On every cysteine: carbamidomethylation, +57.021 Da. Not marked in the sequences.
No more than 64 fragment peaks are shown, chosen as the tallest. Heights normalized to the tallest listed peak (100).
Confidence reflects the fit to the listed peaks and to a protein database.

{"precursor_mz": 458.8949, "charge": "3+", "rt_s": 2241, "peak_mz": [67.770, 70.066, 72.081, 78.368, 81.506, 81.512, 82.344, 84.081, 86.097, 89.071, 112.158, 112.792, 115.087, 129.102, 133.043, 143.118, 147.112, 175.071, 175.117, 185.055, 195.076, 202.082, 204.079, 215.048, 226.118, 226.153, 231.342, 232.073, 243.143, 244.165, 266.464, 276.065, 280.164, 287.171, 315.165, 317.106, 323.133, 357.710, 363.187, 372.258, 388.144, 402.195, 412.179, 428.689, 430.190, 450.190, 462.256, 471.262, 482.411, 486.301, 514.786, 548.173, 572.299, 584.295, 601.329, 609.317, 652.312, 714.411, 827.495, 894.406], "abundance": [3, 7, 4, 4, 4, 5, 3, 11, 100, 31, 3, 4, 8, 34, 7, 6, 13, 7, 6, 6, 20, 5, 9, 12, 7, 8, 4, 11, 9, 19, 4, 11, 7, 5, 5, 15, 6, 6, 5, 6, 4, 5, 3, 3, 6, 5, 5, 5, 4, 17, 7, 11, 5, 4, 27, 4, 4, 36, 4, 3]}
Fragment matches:
mz,ion
86.097,Imm-L/I
714.411,y6
129.102,y1-H2O
601.329,y5
244.165,y2
486.301,y4
317.106,int. DSGG
147.112,y1
232.073,b2
84.081,Imm-K-NH3
276.065,int. CD
548.173,b6
243.143,int. NK
204.079,a2
226.153,y2-H2O
514.786,y10^2
70.066,Imm-P
133.043,Imm-C(cam)
372.258,y3
357.710,y6^2
202.082,int. SGG
572.299,y11^2
315.165,int. SGGI
652.312,y12^2
827.495,y7
584.295,y5-NH3
Candidate sequences:
1) ACDSGGILDNKPK	high, 99%
Elemental formula: C56H95N17O21S; Calculated mass: 1373.6609 Da; Mass error: +1.4 ppm; Share of listed intensity explained: 65%; Backbone bonds with an ion: 10 of 12; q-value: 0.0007; Observed mass: 1373.663 Da

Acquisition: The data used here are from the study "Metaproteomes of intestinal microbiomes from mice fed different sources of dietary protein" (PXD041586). Fecal pellets bead-beaten in SDT buffer, FASP with trypsin digestion; 600 ng peptides on 75 cm C18 EASY-Spray column, 140-min gradient, Q Exactive HF data-dependent acquisition; spectral counting. Sample conditions: strain: C57BL/6J; material: feces; treatment: 20% casein protein diet. The digestion used trypsin. The fragmentation method was HCD, and the measurements were made on Q Exactive HF.